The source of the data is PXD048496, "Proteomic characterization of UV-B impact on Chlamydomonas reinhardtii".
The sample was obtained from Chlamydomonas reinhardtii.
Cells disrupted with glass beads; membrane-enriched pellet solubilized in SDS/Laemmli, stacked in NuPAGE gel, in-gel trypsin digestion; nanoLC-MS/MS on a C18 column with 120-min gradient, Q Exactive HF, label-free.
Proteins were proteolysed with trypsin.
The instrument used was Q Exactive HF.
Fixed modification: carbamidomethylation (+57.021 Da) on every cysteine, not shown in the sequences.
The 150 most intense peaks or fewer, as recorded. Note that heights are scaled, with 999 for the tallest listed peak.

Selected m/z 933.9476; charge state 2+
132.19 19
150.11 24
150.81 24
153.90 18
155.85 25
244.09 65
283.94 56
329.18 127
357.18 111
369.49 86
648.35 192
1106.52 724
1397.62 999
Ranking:
  ADGLIYQEVDDLMTAGR (90%)
PTMs: none
Formula: C79H127N21O29S
Calculated mass: 1865.8829 Da
Explained intensity: 90%
Protein match: amidophosphoribosyltransferase (CHLRE_05g234638v5, A0A2K3DSL4)
Residues: 521-537
Order not shown by the fragments: A1-G3, Y6-Q7, E8-D11, L12-R17
Ions assigned:
648.35 y6
1106.52 y10
1397.62 y12
244.09 b3
357.18 b4
329.18 a4